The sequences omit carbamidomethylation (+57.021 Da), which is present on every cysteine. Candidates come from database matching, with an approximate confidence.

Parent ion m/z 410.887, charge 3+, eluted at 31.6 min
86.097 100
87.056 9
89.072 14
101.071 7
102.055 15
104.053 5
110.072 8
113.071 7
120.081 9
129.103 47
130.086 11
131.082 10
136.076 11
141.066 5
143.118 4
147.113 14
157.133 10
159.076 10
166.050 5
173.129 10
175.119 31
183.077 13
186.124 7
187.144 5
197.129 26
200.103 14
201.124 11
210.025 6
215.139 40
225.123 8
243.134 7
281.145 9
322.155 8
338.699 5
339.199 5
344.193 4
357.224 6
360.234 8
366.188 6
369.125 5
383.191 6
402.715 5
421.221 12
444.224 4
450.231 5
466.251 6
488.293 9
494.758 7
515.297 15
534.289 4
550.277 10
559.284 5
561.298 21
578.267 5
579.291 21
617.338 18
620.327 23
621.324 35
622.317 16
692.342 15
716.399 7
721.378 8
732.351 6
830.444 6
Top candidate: LEGTNVEQGKR, 0.99
Modified residues: none
Elemental formula: C50H87N17O19
Intensity explained: 37%
Backbone bonds with an ion: 9 of 10
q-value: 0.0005
Neutral mass: 1229.639 Da
Order taken from the database: G9-K10
Assignments: 86.097 [imm. L/I] | 87.056 [imm. N] | 101.071 [imm. Q] | 102.055 [imm. E] | 175.119 [y1] | 215.139 [a2] | 225.123 [b2-H2O] | 243.134 [b2] | 360.234 [y3] | 383.191 [b4-H2O] | 466.251 [y8++] | 488.293 [y4] | 494.758 [y9++] | 550.277 [y10-H2O++] | 559.284 [y10++] | 617.338 [y5] | 716.399 [y6] | 830.444 [y7]

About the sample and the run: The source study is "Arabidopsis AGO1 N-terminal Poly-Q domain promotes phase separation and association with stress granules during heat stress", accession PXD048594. The sample was sourced from Arabidopsis thaliana. Conditions of this sample: material: seedlings, GFP immunoprecipitate. The enzyme used for digestion was trypsin. Measured on Q Exactive Plus.